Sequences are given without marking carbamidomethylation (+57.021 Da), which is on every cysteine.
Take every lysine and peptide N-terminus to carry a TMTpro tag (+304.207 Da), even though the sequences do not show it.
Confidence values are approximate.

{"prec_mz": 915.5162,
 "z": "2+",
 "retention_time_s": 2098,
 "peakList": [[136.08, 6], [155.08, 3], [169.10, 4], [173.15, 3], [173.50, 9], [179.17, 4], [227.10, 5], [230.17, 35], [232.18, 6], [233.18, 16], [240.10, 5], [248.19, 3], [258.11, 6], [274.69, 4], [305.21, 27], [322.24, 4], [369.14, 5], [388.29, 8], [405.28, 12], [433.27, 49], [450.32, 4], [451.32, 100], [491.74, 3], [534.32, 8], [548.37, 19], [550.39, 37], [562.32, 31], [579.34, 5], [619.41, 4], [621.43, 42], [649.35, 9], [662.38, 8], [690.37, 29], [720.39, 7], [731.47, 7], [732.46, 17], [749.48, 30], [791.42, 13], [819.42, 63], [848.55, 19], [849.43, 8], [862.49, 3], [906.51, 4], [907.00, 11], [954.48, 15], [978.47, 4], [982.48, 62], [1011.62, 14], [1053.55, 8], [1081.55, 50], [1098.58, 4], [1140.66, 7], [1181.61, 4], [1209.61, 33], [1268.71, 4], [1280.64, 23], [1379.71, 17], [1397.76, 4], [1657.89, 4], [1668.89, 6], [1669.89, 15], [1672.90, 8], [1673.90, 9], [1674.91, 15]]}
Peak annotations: 451.32 is y1, 550.39 is y2, 621.43 is y3, 749.48 is y4, 848.55 is y5, 1011.62 is y6, 1140.66 is y7, 1268.71 is y8, 1397.76 is y9, 433.27 is b1, 562.32 is b2, 690.37 is b3, 819.42 is b4, 982.48 is b5, 1081.55 is b6, 1209.61 is b7, 1280.64 is b8, 1379.71 is b9, 731.47 is y4-18, 732.46 is y4-17, 405.28 is a1, 534.32 is a2, 662.38 is a3, 791.42 is a4, 954.48 is a5, 1053.55 is a6, 1181.61 is a7, 906.51 is parent-18(2+), 907.00 is parent-17(2+), 240.10 is EQ-18 internal, 258.11 is EQ internal, 136.08 is imm(Y), 305.21 is cleaved tag
Top candidate: QEQEYVQAVK
Estimated confidence: 0.99
Other possibilities: n/a
Modifications: only the fixed ones | Molecular formula: C69[13C]14H134N16[15N]4O25 | Calculated mass: 1829.0180 Da | Share of listed intensity explained: 76% | Bonds covered: 9 of 9 | From protein: Annexin A1 (Anxa1, P07150) | Observed mass: 1829.018 Da | Order not fixed by the main ion series: none

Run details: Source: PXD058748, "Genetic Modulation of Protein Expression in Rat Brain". This one is from Rattus norvegicus. The sample: material: whole brain. The digest was prepared with trypsin. Fragmentation by HCD; spectra measured on Orbitrap Fusion.